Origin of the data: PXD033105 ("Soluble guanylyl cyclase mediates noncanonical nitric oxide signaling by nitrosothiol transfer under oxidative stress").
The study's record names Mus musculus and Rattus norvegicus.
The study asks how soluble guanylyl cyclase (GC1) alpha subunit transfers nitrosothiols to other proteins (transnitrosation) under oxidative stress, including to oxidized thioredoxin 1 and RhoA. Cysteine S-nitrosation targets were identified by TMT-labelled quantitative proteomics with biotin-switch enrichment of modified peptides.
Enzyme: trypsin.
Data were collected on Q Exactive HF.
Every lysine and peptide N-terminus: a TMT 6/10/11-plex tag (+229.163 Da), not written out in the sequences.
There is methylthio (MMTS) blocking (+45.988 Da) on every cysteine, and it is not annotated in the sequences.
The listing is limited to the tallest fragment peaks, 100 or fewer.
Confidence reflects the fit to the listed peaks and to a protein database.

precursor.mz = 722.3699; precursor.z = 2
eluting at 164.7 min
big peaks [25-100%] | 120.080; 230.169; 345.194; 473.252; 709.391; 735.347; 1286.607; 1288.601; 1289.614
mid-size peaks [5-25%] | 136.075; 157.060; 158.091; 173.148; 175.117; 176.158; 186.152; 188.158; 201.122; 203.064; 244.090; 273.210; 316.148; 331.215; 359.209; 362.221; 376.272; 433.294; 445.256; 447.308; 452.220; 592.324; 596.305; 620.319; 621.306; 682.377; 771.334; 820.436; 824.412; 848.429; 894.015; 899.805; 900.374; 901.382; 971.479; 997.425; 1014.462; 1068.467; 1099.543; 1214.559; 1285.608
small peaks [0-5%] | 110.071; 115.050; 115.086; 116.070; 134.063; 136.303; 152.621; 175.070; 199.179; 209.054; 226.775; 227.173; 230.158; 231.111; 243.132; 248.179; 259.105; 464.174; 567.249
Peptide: DQFDICAK
Conf.: 0.99
PTMs: only the fixed ones | Molecular formula: C57[13C]8H104N12[15N]2O18S2 | Theoretical neutral mass: 1442.7304 Da | Share of listed intensity explained: 47% | Bond coverage: 7 of 7 | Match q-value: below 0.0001
Marked peaks: y1 376.272, y2 447.308, y3 596.305, y4 709.391, y5 824.412, y6 971.479, y7 1099.543, b1 345.194, b2 473.252, b3 620.319, b4 735.347, b5 848.429, b6 997.425, b7 1068.467, a2 445.256, a3 592.324, a5 820.436, imm. F 120.080, whole tag 230.169